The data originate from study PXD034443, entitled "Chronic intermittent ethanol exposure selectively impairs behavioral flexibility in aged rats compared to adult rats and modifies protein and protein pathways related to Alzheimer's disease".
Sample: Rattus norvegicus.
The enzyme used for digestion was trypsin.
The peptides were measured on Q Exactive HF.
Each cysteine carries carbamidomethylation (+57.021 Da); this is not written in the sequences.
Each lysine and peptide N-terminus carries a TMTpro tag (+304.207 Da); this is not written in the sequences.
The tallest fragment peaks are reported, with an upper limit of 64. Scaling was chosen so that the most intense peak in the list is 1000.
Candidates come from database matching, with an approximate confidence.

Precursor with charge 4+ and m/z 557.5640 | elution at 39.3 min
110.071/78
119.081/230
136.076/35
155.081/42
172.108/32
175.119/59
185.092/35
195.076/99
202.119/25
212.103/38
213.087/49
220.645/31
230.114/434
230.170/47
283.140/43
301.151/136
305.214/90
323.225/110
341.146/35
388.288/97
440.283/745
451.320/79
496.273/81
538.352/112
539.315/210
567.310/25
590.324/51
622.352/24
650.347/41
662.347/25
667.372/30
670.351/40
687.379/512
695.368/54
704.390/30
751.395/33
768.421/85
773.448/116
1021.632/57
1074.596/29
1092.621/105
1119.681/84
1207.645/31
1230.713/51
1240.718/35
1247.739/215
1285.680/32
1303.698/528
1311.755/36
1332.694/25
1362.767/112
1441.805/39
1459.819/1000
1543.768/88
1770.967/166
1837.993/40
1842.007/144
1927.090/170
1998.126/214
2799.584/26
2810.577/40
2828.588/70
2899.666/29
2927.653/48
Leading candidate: TQAYPDQKPGTSGLR
Confidence: secure, 99%
Also possible: none
Mods: only the fixed ones; Formula: C85[13C]14H161N23[15N]4O30; Monoisotopic mass: 2226.2254 Da; Error: +0.7 ppm; Intensity explained: 34%; Source protein: Phosphoglucomutase-1 (Pgm1, P38652); Residues: 9-23; Taxon: Rattus norvegicus; Order taken from the database: T1-Y4, G10-L14
Explained peaks: immonium Y at 136.08 | y1 at 175.12 | cleaved tag at 305.21 | int PDQ at 341.15 | y6 at 590.32 | y7-NH3 at 670.35 | y7 at 687.38 | b4-NH3 at 751.40 | b4 at 768.42 | int PDQK at 773.45 | y8 at 1119.68 | y9-NH3 at 1230.71 | y9 at 1247.74 | y10 at 1362.77 | y11-H2O at 1441.81 | y11 at 1459.82